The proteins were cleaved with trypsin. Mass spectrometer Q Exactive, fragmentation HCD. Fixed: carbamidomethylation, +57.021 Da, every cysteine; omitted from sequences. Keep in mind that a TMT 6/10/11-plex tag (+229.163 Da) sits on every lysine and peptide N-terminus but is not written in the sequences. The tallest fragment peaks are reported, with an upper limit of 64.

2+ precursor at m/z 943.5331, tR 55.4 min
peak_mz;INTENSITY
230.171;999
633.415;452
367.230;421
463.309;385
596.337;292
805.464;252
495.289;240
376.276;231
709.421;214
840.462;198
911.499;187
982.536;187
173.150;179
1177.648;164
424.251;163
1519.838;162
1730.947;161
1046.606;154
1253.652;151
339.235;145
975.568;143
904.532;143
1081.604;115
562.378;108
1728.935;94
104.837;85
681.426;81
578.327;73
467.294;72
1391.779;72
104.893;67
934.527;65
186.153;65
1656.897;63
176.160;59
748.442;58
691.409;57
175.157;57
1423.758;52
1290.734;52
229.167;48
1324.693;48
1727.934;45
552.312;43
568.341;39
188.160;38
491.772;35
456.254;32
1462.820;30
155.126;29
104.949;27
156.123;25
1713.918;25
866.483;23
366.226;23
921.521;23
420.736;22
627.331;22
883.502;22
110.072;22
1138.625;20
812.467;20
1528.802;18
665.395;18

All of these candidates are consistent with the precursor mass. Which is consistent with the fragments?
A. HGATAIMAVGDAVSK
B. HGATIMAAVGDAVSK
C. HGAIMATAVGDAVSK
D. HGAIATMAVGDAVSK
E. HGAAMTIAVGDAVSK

Choice B (HGATIMAAVGDAVSK). The b and y ion matches total 26 for A, 30 for B, 24 for C, 24 for D and 24 for E.

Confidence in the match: 99%
Assignments: 376.28 (y1+ +K) | 463.31 (y2+ +S) | 562.38 (y3+ +V) | 633.42 (y4+ +A) | 748.44 (y5+ +D) | 805.46 (y6+ +G) | 904.53 (y7+ +V) | 975.57 (y8+ +A) | 1046.61 (y9+ +A) | 1177.65 (y10+ +M) | 1290.73 (y11+ +I) | 1391.78 (y12+ +T) | 1462.82 (y13+ +A) | 1519.84 (y14+ +G) | 367.23 (b1+ +H) | 424.25 (b2+ +G) | 495.29 (b3+ +A) | 596.34 (b4+ +T) | 709.42 (b5+ +I) | 840.46 (b6+ +M) | 911.50 (b7+ +A) | 456.25 (b7++) | 982.54 (b8+ +A) | 491.77 (b8++) | 1081.60 (b9+ +V) | 1138.63 (b10+ +G) | 1253.65 (b11+ +D) | 627.33 (b11++) | 1324.69 (b12+ +A) | 1423.76 (b13+ +V) | 578.33 (b4-H2O+) | 691.41 (b5-H2O+) | 339.24 (a1+) | 467.29 (a3+) | 568.34 (a4+) | 681.43 (a5+) | 812.47 (a6+) | 883.50 (a7+) | 934.53 (precursor-H2O++) | 110.07 (imm H) | 230.17 (cleaved tag)